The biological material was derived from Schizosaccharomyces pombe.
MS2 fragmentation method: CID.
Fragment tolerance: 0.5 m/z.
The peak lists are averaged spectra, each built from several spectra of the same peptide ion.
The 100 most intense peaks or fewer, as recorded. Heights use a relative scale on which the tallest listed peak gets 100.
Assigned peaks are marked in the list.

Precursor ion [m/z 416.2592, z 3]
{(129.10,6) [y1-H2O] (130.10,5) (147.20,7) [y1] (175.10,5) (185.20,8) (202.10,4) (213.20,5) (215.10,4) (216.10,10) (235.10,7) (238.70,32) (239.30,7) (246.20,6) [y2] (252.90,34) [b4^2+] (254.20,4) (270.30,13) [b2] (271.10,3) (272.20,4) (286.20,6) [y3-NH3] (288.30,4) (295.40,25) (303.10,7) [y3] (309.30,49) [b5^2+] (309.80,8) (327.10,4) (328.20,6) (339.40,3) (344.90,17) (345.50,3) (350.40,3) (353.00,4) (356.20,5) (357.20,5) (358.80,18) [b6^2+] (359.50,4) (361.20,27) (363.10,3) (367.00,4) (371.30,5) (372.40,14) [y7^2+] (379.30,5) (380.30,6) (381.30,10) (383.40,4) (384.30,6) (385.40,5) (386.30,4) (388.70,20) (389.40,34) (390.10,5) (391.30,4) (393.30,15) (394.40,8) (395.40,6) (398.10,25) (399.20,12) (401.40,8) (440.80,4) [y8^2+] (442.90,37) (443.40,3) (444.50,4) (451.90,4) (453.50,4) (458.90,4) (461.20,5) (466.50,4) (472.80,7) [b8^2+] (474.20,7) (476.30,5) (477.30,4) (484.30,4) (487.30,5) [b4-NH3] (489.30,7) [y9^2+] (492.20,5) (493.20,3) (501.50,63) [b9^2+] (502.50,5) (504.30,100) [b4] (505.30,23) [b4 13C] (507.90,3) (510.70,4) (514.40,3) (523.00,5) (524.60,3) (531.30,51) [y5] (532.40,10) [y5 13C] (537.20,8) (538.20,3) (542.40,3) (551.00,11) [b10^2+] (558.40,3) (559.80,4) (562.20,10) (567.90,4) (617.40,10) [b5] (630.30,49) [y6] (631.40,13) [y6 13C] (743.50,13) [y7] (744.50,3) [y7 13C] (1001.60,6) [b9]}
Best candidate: IRPHLVDLGVK, probability 0.99
Mods: none
Theoretical neutral mass: 1245.7557 Da
Explained intensity: 49%
Taxon: Schizosaccharomyces pombe
Order not shown by the fragments: I1-R2, D7-L8